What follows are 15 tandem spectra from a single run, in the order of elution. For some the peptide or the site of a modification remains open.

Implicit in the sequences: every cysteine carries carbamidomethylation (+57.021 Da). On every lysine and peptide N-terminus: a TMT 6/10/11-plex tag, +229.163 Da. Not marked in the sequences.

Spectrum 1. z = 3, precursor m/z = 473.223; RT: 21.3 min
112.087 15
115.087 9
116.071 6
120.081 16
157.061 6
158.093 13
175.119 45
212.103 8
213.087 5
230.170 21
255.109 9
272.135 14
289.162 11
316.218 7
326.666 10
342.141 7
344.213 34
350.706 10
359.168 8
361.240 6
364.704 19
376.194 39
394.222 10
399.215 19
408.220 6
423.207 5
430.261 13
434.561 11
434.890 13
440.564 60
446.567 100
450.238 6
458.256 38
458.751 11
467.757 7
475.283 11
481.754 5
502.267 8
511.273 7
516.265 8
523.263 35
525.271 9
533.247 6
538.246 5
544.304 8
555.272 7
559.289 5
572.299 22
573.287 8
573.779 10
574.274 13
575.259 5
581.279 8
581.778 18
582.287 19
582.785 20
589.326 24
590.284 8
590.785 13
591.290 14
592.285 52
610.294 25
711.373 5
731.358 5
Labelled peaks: 112.087 -> immonium R-NH3; 120.081 -> immonium F; 158.093 -> y1-NH3; 175.119 -> y1; 230.170 -> cleaved tag; 272.135 -> y2-NH3; 289.162 -> y2; 316.218 -> a1; 344.213 -> b1; 359.168 -> y3-NH3; 364.704 -> b4²⁺; 376.194 -> y3; 399.215 -> b5-H3PO4²⁺; 430.261 -> a2; 440.564 -> precursor-H3PO4³⁺; 458.256 -> b2; 516.265 -> b7-H3PO4²⁺; 523.263 -> y4; 544.304 -> a3; 555.272 -> b3-NH3; 572.299 -> b3; 573.287 -> b8-H3PO4²⁺; 592.285 -> y5-H3PO4; 711.373 -> b4-NH3
Best match: NNNRS(+79.97)FSNR
Assignment confidence: high
PTMs: phosphorylation on S5; Order not fixed by the main ion series: none

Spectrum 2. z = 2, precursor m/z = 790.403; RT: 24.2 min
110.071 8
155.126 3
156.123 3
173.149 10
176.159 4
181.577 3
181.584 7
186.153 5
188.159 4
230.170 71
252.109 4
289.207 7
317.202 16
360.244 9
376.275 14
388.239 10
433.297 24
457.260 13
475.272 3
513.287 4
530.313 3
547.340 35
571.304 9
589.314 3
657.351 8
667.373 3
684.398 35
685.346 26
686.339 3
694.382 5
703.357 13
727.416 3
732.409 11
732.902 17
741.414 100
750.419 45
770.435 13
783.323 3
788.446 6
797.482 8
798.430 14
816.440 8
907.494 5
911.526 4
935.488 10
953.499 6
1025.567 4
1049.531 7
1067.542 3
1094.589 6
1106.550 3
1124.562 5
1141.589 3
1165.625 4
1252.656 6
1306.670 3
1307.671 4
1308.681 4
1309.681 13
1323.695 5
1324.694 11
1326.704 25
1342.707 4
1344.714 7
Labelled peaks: 110.071 -> immonium H; 230.170 -> cleaved tag; 252.109 -> internal HN; 289.207 -> a1; 317.202 -> b1; 360.244 -> a2; 376.275 -> y1; 388.239 -> b2; 433.297 -> y2; 457.260 -> b3-H3PO4; 513.287 -> y7²⁺; 530.313 -> y3-NH3; 547.340 -> y3; 571.304 -> b4-H3PO4; 667.373 -> y4-NH3; 684.398 -> y4; 685.346 -> b5-H3PO4; 741.414 -> precursor-H3PO4²⁺; 783.323 -> b5; 797.482 -> y5; 798.430 -> b6-H3PO4; 911.526 -> y6; 935.488 -> b7-H3PO4; 1025.567 -> y7; 1049.531 -> b8-H3PO4; 1094.589 -> y8-H3PO4; 1106.550 -> b9-H3PO4; 1165.625 -> y9-H3PO4
Best match: SAS(+79.97)NNIHNGK
Assignment confidence: high
PTMs: phosphorylation on S3; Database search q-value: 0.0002; Order not fixed by the main ion series: none

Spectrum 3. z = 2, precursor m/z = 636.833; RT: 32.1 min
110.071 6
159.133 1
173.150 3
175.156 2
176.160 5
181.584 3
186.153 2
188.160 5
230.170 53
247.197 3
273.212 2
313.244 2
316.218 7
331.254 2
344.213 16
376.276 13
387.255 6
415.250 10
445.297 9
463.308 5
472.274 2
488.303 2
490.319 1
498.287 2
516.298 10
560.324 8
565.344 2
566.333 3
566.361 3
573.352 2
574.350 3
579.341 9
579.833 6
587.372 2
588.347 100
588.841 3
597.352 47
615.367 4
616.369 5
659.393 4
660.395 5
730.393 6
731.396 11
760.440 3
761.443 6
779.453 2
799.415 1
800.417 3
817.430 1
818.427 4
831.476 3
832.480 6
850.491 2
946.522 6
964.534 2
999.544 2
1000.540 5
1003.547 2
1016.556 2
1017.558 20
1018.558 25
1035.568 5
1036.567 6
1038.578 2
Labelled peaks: 230.170 -> cleaved tag; 316.218 -> a1; 344.213 -> b1; 376.276 -> y1; 387.255 -> a2; 415.250 -> b2; 445.297 -> y2-H3PO4; 488.303 -> a3; 498.287 -> b3-H2O; 516.298 -> b3; 560.324 -> y3-H3PO4; 587.372 -> a4; 597.352 -> b4-H2O; 615.367 -> b4; 659.393 -> y4-H3PO4; 730.393 -> b5; 760.440 -> y5-H3PO4; 799.415 -> b6-H3PO4; 831.476 -> y6-H3PO4
Best match: NATVDS(+79.97)K
Assignment confidence: high
PTMs: phosphorylation on S6; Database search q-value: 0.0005; Order not fixed by the main ion series: none

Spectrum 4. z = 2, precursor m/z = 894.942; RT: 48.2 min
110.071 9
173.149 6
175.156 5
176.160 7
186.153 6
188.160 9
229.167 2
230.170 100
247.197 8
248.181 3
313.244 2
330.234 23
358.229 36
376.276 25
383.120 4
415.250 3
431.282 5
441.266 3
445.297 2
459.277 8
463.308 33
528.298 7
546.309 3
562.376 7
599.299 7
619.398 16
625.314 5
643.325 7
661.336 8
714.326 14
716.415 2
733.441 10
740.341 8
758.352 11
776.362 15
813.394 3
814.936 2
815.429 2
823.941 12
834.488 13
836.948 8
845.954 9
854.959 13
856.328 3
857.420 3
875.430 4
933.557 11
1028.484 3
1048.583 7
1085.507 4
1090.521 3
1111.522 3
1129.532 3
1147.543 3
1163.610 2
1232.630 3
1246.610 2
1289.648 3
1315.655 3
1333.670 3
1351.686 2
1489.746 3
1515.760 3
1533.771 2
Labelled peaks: 230.170 -> cleaved tag; 330.234 -> a1; 358.229 -> b1; 376.276 -> y1; 431.282 -> a2; 441.266 -> b2-H2O; 445.297 -> y2-H2O; 459.277 -> b2; 463.308 -> y2; 528.298 -> b3-H3PO4; 562.376 -> y3; 619.398 -> y4; 643.325 -> b4-H3PO4; 716.415 -> y5-NH3; 733.441 -> y5; 758.352 -> b5-H3PO4; 834.488 -> y6; 845.954 -> precursor-H3PO4²⁺; 856.328 -> b5; 857.420 -> b6-H3PO4; 933.557 -> y7; 1048.583 -> y8; 1129.532 -> b9-H3PO4; 1163.610 -> y9; 1232.630 -> y10-H3PO4; 1333.670 -> y11-H3PO4
Best match: QTS(+79.97)DDVTNGVSK
Assignment confidence: high
PTMs: phosphorylation on S3; Order not fixed by the main ion series: none

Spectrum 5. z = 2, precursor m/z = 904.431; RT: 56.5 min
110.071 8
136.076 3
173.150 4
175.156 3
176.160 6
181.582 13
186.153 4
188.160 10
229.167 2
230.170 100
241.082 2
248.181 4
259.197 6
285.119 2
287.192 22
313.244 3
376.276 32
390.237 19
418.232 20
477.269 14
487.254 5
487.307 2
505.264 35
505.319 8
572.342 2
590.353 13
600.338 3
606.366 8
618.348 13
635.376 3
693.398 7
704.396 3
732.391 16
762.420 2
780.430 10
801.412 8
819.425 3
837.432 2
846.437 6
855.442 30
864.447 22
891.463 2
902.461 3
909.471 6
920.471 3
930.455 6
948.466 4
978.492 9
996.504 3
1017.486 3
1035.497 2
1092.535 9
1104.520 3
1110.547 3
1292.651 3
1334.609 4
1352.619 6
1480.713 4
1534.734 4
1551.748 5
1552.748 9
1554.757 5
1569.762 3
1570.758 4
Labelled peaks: 230.170 -> cleaved tag; 259.197 -> a1; 287.192 -> b1; 376.276 -> y1; 390.237 -> a2; 418.232 -> b2; 477.269 -> a3; 487.254 -> b3-H2O; 487.307 -> y2-H2O; 505.264 -> b3; 505.319 -> y2; 590.353 -> a4; 600.338 -> b4-H2O; 606.366 -> y3; 618.348 -> b4; 693.398 -> y4; 704.396 -> a5; 732.391 -> b5; 762.420 -> y5-H2O; 780.430 -> y5; 801.412 -> b6-H3PO4; 855.442 -> precursor-H3PO4²⁺; 891.463 -> y6-H2O; 909.471 -> y6; 930.455 -> b7-H3PO4; 978.492 -> y7-H3PO4; 1017.486 -> b8-H3PO4; 1092.535 -> y8-H3PO4; 1104.520 -> b9-H3PO4; 1292.651 -> y10-H3PO4; 1334.609 -> b11-H3PO4
Best match: GMSINS(+79.97)ESSTEK
Assignment confidence: medium
Close rivals: GMSINSES(+79.97)STEK (very low); GMSINSESS(+79.97)TEK (very low)
Too few site-determining ions to place the modification firmly.

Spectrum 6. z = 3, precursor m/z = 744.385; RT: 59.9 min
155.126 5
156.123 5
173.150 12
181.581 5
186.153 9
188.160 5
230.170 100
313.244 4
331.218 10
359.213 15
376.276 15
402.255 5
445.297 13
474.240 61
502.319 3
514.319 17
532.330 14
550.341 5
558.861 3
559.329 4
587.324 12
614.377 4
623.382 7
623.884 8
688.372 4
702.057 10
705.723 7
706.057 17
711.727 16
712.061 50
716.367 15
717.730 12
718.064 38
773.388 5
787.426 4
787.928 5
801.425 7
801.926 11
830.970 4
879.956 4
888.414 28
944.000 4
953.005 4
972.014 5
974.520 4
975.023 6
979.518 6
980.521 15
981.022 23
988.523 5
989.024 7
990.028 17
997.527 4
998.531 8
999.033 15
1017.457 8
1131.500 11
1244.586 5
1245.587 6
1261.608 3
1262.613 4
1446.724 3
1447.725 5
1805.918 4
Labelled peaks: 230.170 -> cleaved tag; 331.218 -> a1; 359.213 -> b1; 376.276 -> y1; 445.297 -> y2-H3PO4; 474.240 -> b2; 532.330 -> y3-H3PO4; 558.861 -> y6-H3PO4²⁺; 559.329 -> a3; 587.324 -> b3; 623.382 -> y7-H3PO4²⁺; 623.884 -> y7-H3PO4²⁺ M+1; 688.372 -> a4; 711.727 -> precursor-H3PO4³⁺; 716.367 -> b4; 773.388 -> b5; 801.425 -> b10²⁺; 801.926 -> b10²⁺ M+1; 888.414 -> b6; 1017.457 -> b7; 1131.500 -> b8; 1244.586 -> b9; 1245.587 -> b9 M+1
Best match: EDIEGDENLKSS(+79.97)K
Assignment confidence: medium
Close rivals: EDIEGDENLKS(+79.97)SK (very low)
Too few site-determining ions to place the modification firmly.

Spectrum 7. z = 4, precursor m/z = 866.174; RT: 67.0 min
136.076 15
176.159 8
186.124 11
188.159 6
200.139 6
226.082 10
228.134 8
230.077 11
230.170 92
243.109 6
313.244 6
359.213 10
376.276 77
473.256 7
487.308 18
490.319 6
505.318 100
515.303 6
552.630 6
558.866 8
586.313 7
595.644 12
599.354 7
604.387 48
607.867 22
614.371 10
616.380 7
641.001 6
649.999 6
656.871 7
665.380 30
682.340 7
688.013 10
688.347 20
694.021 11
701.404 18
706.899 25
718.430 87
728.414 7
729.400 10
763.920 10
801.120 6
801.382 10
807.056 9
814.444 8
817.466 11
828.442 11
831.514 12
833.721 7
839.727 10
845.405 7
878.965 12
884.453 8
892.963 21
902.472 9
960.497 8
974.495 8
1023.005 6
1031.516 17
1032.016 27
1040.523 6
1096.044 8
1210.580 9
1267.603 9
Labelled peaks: 136.076 -> immonium Y; 200.139 -> internal NI-CO; 228.134 -> internal NI; 230.077 -> internal ND; 230.170 -> cleaved tag; 243.109 -> internal NQ; 359.213 -> b1; 376.276 -> y1; 473.256 -> b2; 487.308 -> y2-H2O; 505.318 -> y2; 599.354 -> b6-NH3²⁺; 604.387 -> y3; 607.867 -> b6²⁺; 656.871 -> b7-NH3²⁺; 665.380 -> b7²⁺; 701.404 -> y4-NH3; 706.899 -> b8-H3PO4²⁺; 718.430 -> y4; 763.920 -> b9-H3PO4²⁺; 828.442 -> b10-H3PO4²⁺; 831.514 -> y5; 892.963 -> b11-H3PO4²⁺; 974.495 -> b12-H3PO4²⁺; 1031.516 -> b13-H3PO4²⁺; 1032.016 -> b13-H3PO4²⁺ M+1
Best match: ENIKRDDT(+79.97)NEEYNQNDNINVEK
Assignment confidence: high
PTMs: phosphorylation on T8; Order not fixed by the main ion series: I3-D6, T8-N17

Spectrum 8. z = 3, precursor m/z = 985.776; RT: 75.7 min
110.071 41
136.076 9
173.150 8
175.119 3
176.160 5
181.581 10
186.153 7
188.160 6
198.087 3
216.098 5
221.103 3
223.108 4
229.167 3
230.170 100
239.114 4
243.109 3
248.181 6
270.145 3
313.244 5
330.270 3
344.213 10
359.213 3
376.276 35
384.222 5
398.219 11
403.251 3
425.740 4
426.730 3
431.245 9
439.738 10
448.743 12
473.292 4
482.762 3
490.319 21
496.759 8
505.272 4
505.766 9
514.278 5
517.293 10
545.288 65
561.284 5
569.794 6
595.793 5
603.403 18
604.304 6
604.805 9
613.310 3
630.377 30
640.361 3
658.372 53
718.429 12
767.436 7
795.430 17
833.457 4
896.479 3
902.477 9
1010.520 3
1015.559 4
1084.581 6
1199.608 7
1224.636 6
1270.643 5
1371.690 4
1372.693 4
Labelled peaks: 110.071 -> immonium H; 136.076 -> immonium Y; 198.087 -> internal TN-H2O; 216.098 -> internal TN; 221.103 -> internal HT-H2O; 230.170 -> cleaved tag; 239.114 -> internal HT; 243.109 -> internal NQ; 344.213 -> b1; 376.276 -> y1; 398.219 -> b5²⁺; 403.251 -> a2; 431.245 -> b2; 439.738 -> b6-H2O²⁺; 448.743 -> b6²⁺; 473.292 -> y2-NH3; 490.319 -> y2; 496.759 -> b7-H2O²⁺; 505.766 -> b7²⁺; 517.293 -> a3; 545.288 -> b3; 561.284 -> b8-NH3²⁺; 569.794 -> b8²⁺; 603.403 -> y3; 604.304 -> b9-H2O²⁺; 604.805 -> b9-H2O²⁺ M+1; 613.310 -> b9²⁺; 630.377 -> a4; 640.361 -> b4-H2O; 658.372 -> b4; 718.429 -> y4; 767.436 -> a5; 795.430 -> b5; 833.457 -> y5; 896.479 -> b6; 902.477 -> y6-H3PO4; 1010.520 -> b7; 1015.559 -> y7-H3PO4
Best match: NSNIHTNQSYTADS(+79.97)IS(+79.97)DDLNK
Assignment confidence: very low
Close rivals: NSNIHTNQS(+79.97)YTADSIS(+79.97)DDLNK (very low); NSNIHTNQSY(+79.97)TADSIS(+79.97)DDLNK (very low); NSNIHTNQSYT(+79.97)ADSIS(+79.97)DDLNK (very low)
Too few site-determining ions to place the modification firmly.

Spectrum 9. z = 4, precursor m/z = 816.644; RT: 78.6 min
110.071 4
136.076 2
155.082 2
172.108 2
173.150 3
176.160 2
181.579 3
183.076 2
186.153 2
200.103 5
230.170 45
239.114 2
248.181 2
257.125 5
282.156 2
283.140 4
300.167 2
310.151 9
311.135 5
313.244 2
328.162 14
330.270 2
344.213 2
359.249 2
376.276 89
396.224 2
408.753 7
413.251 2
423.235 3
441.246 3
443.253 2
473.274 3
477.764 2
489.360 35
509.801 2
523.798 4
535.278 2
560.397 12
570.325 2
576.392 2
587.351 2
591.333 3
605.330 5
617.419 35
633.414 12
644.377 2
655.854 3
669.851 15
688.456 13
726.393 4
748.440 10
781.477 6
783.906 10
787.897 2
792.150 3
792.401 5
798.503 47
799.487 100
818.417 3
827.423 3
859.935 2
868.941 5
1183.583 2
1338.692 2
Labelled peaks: 110.071 -> immonium H; 136.076 -> immonium Y; 230.170 -> cleaved tag; 344.213 -> b1; 359.249 -> y1-NH3; 376.276 -> y1; 408.753 -> b3²⁺; 443.253 -> y6²⁺; 473.274 -> b4²⁺; 477.764 -> y7-H3PO4²⁺; 489.360 -> y2; 523.798 -> b5²⁺; 535.278 -> y8-H3PO4²⁺; 576.392 -> y3; 605.330 -> b6²⁺; 633.414 -> y4; 669.851 -> b7²⁺; 726.393 -> b8²⁺; 748.440 -> y5; 783.906 -> b9²⁺; 792.150 -> precursor-H3PO4⁴⁺; 792.401 -> precursor-H3PO4⁴⁺ M+1; 818.417 -> b10-H2O²⁺; 827.423 -> b10²⁺; 868.941 -> b11-H2O²⁺; 1183.583 -> y9-H3PO4; 1338.692 -> b7
Best match: NKDETYEIDSTVENDS(+79.97)HDGSLK
Assignment confidence: fairly high
PTMs: phosphorylation on S16; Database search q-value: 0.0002; Order not fixed by the main ion series: K2-D3, T11-S16

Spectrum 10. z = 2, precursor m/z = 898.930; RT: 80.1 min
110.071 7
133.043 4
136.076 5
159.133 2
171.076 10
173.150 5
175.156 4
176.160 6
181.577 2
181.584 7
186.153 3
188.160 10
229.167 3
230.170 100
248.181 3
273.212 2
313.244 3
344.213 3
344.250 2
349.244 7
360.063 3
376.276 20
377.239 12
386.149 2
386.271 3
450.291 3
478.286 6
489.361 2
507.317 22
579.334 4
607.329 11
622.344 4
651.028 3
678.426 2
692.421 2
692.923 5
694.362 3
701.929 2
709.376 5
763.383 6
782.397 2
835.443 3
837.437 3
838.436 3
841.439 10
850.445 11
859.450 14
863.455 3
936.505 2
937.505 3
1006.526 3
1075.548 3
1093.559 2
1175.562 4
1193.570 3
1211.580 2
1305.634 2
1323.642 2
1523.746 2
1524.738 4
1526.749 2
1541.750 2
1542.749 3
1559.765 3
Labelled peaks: 230.170 -> cleaved tag; 349.244 -> a1; 376.276 -> y1; 377.239 -> b1; 450.291 -> a2; 478.286 -> b2; 507.317 -> y2; 579.334 -> a3; 607.329 -> b3; 622.344 -> y3; 694.362 -> b4; 709.376 -> y4; 763.383 -> b5-H3PO4; 837.437 -> y5; 936.505 -> y6
Best match: FTESS(+79.97)VQSDMK
Assignment confidence: fairly high
PTMs: phosphorylation on S5; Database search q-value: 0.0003; Order not fixed by the main ion series: none

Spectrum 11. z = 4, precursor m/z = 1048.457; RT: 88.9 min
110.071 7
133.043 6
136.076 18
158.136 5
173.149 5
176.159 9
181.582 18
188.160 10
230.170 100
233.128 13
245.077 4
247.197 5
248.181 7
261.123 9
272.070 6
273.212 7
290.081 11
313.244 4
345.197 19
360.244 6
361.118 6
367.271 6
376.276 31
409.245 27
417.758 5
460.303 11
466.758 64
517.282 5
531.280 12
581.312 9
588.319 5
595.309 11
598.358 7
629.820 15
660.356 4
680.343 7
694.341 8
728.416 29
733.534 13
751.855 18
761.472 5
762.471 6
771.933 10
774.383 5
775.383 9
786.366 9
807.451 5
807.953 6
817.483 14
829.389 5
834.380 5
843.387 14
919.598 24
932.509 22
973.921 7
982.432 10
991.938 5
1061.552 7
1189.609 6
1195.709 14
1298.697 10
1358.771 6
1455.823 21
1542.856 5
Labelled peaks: 133.043 -> immonium C(cam); 136.076 -> immonium Y; 230.170 -> cleaved tag; 233.128 -> internal PY-CO; 245.077 -> internal DE; 261.123 -> internal PY; 272.070 -> internal EC-H2O; 290.081 -> internal EC; 345.197 -> b1; 361.118 -> internal CEA; 367.271 -> y2²⁺; 376.276 -> y1; 409.245 -> b3²⁺; 460.303 -> y4²⁺; 466.758 -> b4²⁺; 531.280 -> b5²⁺; 588.319 -> internal KDD; 595.309 -> b6²⁺; 598.358 -> y6²⁺; 629.820 -> b7-H3PO4²⁺; 694.341 -> b8-H3PO4²⁺; 728.416 -> y8²⁺; 733.534 -> y2; 751.855 -> b9-H3PO4²⁺; 771.933 -> y9²⁺; 807.451 -> y10²⁺; 807.953 -> y10²⁺ M+1; 817.483 -> b3; 919.598 -> y4; 932.509 -> b4; 1061.552 -> b5; 1189.609 -> b6; 1195.709 -> y6; 1358.771 -> y7; 1455.823 -> y8; 1542.856 -> y9
Best match: DKDDEQS(+79.97)EDS(+79.97)NYDECEASPYFEGEKK
Assignment confidence: low
Close rivals: DKDDEQS(+79.97)EDSNY(+79.97)DECEASPYFEGEKK (low)
Too few site-determining ions to place the modification firmly.

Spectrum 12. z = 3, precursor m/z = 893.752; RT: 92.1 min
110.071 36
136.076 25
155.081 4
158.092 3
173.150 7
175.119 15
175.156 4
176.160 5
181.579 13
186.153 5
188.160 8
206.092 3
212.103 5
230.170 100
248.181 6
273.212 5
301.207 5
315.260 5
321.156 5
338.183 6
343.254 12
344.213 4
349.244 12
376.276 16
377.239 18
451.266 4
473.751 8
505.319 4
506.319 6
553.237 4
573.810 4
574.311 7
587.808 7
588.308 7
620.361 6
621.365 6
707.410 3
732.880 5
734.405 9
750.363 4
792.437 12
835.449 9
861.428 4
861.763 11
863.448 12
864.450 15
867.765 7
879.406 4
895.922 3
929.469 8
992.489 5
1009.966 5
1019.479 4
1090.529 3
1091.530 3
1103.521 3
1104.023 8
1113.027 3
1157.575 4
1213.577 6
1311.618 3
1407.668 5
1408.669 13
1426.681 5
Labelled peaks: 136.076 -> immonium Y; 158.092 -> y1-NH3; 175.119 -> y1; 230.170 -> cleaved tag; 321.156 -> y2-NH3; 338.183 -> y2; 349.244 -> a1; 377.239 -> b1; 451.266 -> y3; 473.751 -> b6²⁺; 587.808 -> b8²⁺; 588.308 -> b8²⁺ M+1; 792.437 -> y6; 929.469 -> b6-NH3; 1090.529 -> y9-H3PO4; 1091.530 -> y9-H3PO4 M+1; 1157.575 -> b8-NH3; 1407.668 -> y12-H3PO4
Best match: FPNSRDVEPGYNS(+79.97)DNNILYR
Assignment confidence: fairly high
PTMs: phosphorylation on S13; Order not fixed by the main ion series: P2-D6, V7-E8, P9-D14, N15-I17

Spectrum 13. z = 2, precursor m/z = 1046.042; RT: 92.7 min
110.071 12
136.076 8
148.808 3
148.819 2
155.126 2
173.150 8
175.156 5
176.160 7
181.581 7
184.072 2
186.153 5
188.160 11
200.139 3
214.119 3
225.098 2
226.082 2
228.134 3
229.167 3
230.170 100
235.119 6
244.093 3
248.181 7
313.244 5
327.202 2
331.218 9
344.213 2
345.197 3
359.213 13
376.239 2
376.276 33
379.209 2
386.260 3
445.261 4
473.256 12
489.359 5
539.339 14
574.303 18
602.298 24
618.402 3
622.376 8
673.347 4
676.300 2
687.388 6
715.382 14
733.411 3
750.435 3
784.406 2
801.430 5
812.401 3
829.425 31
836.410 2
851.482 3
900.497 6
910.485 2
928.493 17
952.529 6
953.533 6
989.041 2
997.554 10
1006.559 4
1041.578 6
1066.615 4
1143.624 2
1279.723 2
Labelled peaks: 136.076 -> immonium Y; 200.139 -> internal LN-CO; 214.119 -> internal NV; 226.082 -> internal NE-H2O; 228.134 -> internal LN; 230.170 -> cleaved tag; 244.093 -> internal NE; 327.202 -> internal LNV; 331.218 -> a1; 359.213 -> b1; 376.276 -> y1; 445.261 -> a2; 473.256 -> b2; 539.339 -> y2; 574.303 -> a3; 602.298 -> b3; 622.376 -> y3-H3PO4; 687.388 -> a4; 715.382 -> b4; 750.435 -> y4-H3PO4; 801.430 -> a5; 812.401 -> b5-NH3; 829.425 -> b5; 851.482 -> y5-H3PO4; 900.497 -> a6; 910.485 -> b6-H2O; 928.493 -> b6; 952.529 -> y6-H3PO4; 953.533 -> y6-H3PO4 M+1; 1041.578 -> b7
Best match: ENELNVITTQT(+79.97)YK
Assignment confidence: fairly high
Close rivals: ENELNVITT(+79.97)QTYK (very low)
Too few site-determining ions to place the modification firmly.
PTMs: phosphorylation on T11; Order not fixed by the main ion series: T8-T11

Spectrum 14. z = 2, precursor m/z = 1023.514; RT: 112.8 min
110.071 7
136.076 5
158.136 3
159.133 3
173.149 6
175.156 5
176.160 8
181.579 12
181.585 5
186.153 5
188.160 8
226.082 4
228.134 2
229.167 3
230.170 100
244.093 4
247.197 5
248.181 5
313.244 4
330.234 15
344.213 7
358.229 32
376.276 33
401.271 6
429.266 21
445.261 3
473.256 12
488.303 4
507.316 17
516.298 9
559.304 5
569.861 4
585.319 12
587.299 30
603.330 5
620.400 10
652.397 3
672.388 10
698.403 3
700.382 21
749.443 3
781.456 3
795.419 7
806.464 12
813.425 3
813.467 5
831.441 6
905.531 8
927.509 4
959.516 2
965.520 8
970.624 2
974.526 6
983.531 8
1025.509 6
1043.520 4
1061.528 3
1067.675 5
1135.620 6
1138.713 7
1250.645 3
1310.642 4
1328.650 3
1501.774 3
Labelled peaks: 230.170 -> cleaved tag; 330.234 -> a1; 358.229 -> b1; 376.276 -> y1; 401.271 -> a2; 429.266 -> b2; 488.303 -> a3; 507.316 -> y2; 516.298 -> b3; 559.304 -> y8-H2O²⁺; 585.319 -> b4-H3PO4; 620.400 -> y3; 698.403 -> b5-H3PO4; 749.443 -> y4; 806.464 -> y5; 813.425 -> b6-H3PO4; 905.531 -> y6; 974.526 -> precursor-H3PO4²⁺; 1043.520 -> b8-H3PO4; 1135.620 -> y8; 1250.645 -> y9; 1328.650 -> b11-H3PO4
Best match: QASS(+79.97)IDTEVGEIMK
Assignment confidence: low
Close rivals: QASSIDT(+79.97)EVGEIMK (low)
Too few site-determining ions to place the modification firmly.

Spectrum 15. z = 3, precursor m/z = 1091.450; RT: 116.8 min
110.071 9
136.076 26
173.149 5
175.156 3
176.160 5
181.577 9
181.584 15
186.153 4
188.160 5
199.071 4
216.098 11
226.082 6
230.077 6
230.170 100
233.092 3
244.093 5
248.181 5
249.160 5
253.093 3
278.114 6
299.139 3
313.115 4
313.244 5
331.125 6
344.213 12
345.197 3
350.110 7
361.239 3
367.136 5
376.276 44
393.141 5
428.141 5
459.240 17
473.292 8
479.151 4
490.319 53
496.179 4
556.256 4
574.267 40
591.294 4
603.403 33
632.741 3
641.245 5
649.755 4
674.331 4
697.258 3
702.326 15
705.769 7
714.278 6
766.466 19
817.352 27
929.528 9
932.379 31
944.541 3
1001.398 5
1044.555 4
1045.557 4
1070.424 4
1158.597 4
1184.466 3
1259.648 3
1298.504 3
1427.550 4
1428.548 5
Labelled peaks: 136.076 -> immonium Y; 216.098 -> internal NT; 230.077 -> internal ND; 230.170 -> cleaved tag; 244.093 -> internal DQ; 278.114 -> internal YN; 313.115 -> internal TND-H2O; 331.125 -> internal TND; 344.213 -> b1; 376.276 -> y1; 393.141 -> internal NDY; 459.240 -> b2; 473.292 -> y2-NH3; 490.319 -> y2; 556.256 -> b3-H2O; 574.267 -> b3; 603.403 -> y3; 674.331 -> a4; 702.326 -> b4; 766.466 -> y4; 817.352 -> b5; 929.528 -> y5; 932.379 -> b6; 1001.398 -> b7-H3PO4; 1044.555 -> y6; 1045.557 -> y6 M+1; 1158.597 -> y7; 1259.648 -> y8
Best match: NDDQDDS(+79.97)S(+79.97)NNELYNTNDYYINK
Assignment confidence: low
Close rivals: NDDQDDS(+79.97)SNNELY(+79.97)NTNDYYINK (very low); NDDQDDSS(+79.97)NNELY(+79.97)NTNDYYINK (very low)
Too few site-determining ions to place the modification firmly.

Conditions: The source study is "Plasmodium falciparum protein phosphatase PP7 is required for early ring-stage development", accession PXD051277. Taxon: Plasmodium falciparum 3D7. Proteins were cut into peptides with trypsin. The measurements used Orbitrap Eclipse as the mass spectrometer and HCD for fragmentation.